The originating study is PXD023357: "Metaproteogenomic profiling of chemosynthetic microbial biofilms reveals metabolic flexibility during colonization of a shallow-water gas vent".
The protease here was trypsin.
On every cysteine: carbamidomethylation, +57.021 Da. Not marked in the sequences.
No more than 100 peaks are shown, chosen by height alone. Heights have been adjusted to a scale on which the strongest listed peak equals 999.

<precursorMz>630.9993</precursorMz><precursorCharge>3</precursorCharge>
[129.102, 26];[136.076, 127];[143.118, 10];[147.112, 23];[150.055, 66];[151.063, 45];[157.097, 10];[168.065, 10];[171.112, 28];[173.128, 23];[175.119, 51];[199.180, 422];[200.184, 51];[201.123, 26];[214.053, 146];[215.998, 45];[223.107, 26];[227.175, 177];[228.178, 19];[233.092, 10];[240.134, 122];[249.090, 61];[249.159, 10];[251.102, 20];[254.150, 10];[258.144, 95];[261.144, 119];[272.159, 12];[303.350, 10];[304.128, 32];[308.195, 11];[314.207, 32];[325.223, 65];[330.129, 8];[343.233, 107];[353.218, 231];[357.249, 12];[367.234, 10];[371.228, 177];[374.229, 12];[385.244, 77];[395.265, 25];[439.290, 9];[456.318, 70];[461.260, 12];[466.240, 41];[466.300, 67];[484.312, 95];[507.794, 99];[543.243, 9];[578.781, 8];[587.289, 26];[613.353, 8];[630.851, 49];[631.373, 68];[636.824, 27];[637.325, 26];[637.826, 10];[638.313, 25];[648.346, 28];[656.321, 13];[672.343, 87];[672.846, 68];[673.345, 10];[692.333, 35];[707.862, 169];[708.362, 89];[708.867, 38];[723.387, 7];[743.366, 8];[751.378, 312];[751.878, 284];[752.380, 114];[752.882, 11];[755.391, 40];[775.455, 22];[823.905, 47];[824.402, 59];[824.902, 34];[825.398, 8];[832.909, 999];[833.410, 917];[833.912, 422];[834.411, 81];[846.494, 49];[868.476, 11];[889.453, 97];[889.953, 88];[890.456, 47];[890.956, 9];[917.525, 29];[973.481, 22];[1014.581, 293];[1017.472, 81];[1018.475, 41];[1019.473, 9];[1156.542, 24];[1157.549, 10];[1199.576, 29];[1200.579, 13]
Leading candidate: IIYSAAVRPNNPEYQR, probability 0.99
PTMs: none
Elemental formula: C84H131N25O25
Theoretical neutral mass: 1889.9748 Da
Error: +0.7 ppm
Cleavages seen: 11 of 15
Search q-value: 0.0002
Measured neutral mass: 1889.976 Da
Fragment matches: 175.119: y1 +R, 466.240: y3 +YQ, 692.333: y5 +PE, 1017.472: y8 +PNN, 587.289: y9^2+ +R, 636.824: y10^2+ +V, 672.343: y11^2+ +A, 707.862: y12^2+ +A, 751.378: y13^2+ +S, 832.909: y14^2+ +Y, 889.453: y15^2+ +I, 227.175: b2 +II, 1156.542: y9-NH3, 578.781: y9-NH3^2+, 823.905: y14-H2O^2+, 824.402: y14-NH3^2+, 199.180: a2, 143.118: int(AV-CO), 171.112: int(AV), 223.107: int(YS-CO), 233.092: int(YS-H2O), 251.102: int(YS), 136.076: imm Y, 200.184: a2 iso1, 228.178: b2 iso1, 637.325: y10^2+ iso1, 637.826: y10^2+ iso2, 672.846: y11^2+ iso1, 673.345: y11^2+ iso2, 708.362: y12^2+ iso1, 708.867: y12^2+ iso2, 751.878: y13^2+ iso1, 752.380: y13^2+ iso2, 752.882: y13^2+ iso3, 824.902: y14-NH3^2+ iso1, 825.398: y14-NH3^2+ iso2, 833.410: y14^2+ iso1, 833.912: y14^2+ iso2, 834.411: y14^2+ iso3, 889.953: y15^2+ iso1, 890.456: y15^2+ iso2, 890.956: y15^2+ iso3, 1018.475: y8 iso1, 1019.473: y8 iso2, 1157.549: y9-NH3 iso1